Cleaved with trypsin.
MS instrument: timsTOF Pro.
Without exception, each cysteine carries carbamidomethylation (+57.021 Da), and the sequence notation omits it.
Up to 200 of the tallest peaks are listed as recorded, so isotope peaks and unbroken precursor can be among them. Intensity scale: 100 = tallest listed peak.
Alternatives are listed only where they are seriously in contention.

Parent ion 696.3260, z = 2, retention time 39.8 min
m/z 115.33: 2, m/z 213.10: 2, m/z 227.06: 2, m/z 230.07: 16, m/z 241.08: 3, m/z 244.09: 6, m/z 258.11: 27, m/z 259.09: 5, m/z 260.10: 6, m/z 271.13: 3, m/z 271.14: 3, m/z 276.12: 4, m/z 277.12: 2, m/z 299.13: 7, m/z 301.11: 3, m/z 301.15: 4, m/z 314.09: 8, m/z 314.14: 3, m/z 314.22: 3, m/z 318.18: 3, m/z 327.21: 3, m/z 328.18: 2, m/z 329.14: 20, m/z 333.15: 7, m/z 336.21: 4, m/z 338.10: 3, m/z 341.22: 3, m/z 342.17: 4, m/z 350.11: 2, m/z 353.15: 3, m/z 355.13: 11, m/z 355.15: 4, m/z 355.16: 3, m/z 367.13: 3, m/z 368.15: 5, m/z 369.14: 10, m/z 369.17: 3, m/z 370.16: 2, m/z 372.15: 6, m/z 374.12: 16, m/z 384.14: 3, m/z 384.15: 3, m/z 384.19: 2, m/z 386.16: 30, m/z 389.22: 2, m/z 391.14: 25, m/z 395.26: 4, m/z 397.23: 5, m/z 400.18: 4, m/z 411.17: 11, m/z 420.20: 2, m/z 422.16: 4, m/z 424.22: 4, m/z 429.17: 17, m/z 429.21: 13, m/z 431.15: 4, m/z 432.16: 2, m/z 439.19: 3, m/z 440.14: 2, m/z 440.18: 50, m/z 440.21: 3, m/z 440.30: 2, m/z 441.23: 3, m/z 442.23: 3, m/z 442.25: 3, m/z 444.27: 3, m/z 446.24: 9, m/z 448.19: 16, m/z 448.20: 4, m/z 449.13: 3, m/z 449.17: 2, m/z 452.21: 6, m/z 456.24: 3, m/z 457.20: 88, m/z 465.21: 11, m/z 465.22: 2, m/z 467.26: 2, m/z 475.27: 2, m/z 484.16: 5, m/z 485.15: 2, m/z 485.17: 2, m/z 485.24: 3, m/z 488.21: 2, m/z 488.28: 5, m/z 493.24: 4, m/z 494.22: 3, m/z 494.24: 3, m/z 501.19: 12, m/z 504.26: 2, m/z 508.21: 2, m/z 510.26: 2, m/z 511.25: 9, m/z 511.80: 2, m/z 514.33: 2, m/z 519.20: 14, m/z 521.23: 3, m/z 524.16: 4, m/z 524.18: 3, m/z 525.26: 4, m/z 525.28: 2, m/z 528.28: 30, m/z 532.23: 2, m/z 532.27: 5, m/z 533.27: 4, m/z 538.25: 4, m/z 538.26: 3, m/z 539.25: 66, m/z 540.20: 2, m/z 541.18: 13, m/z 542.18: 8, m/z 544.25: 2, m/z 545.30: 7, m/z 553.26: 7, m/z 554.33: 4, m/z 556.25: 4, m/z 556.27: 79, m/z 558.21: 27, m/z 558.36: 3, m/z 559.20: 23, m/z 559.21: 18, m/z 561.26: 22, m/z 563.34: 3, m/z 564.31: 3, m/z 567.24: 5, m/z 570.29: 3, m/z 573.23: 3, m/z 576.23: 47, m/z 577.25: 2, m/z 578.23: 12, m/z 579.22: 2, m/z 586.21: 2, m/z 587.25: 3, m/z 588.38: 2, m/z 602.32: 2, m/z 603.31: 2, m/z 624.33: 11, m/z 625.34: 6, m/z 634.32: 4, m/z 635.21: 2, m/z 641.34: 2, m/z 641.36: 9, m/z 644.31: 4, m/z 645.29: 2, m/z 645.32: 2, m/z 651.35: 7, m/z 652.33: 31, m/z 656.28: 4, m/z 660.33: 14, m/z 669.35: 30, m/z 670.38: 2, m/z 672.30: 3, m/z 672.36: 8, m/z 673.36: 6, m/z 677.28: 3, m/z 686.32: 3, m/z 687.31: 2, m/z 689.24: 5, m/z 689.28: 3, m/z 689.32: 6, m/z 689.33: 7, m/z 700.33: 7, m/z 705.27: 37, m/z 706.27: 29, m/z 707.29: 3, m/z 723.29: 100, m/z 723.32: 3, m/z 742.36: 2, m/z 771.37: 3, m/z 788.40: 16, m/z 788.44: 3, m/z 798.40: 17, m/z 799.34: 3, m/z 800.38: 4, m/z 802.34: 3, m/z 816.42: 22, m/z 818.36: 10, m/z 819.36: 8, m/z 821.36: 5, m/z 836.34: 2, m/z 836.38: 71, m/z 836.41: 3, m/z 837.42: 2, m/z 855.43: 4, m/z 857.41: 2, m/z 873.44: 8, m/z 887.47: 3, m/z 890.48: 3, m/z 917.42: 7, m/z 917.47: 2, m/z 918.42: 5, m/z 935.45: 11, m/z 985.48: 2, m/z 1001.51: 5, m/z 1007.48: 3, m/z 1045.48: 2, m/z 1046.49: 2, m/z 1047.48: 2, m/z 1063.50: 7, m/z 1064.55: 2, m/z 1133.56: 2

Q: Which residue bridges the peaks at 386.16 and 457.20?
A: Between the peaks lies a gap of 71.04, matching alanine (A), for which the residue mass is 71.04.

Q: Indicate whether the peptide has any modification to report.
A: None to report.

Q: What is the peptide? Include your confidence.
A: DNVGAVIFGQDQE (99%)

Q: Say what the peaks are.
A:
mz,ion
230.07,b2
244.09,internal QD
258.11,y2-H2O
259.09,y2-NH3
271.14,internal NVG
276.12,y2
277.12,y2 iso1
301.11,internal GQD
301.15,a3
318.18,internal IFG
329.14,b3
333.15,internal FGQ
341.22,internal GAVI
342.17,internal NVGA
368.15,b4-H2O
369.14,b4-NH3
372.15,internal QDQ
374.12,y3-NH3
386.16,b4
391.14,y3
429.17,internal GQDQ
429.21,a5
439.19,b5-H2O
440.18,b5-NH3
446.24,internal IFGQ
457.20,b5
501.19,y4-H2O
519.20,y4
528.28,a6
538.26,b6-H2O
539.25,b6-NH3
556.27,b6
558.21,y5-H2O
559.20,y5-NH3
559.21,y5-H2O iso1
576.23,y5
641.36,a7
651.35,b7-H2O
652.33,b7-NH3
669.35,b7
723.29,y6
816.42,b8
818.36,y7-H2O
819.36,y7-H2O iso1
836.38,y7
855.43,b9-H2O
873.44,b9
917.42,y8-H2O
918.42,y8-H2O iso1
935.45,y8
1001.51,b10
1045.48,y10-H2O
1046.49,y10-H2O iso1
1063.50,y10

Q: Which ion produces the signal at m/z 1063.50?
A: Identity of m/z 1063.50: y10 - the last 10 residues (GAVIFGQDQE), charge 1+.

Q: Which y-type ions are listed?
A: y2, y3, y4, y5, y6, y7, y8 and y10.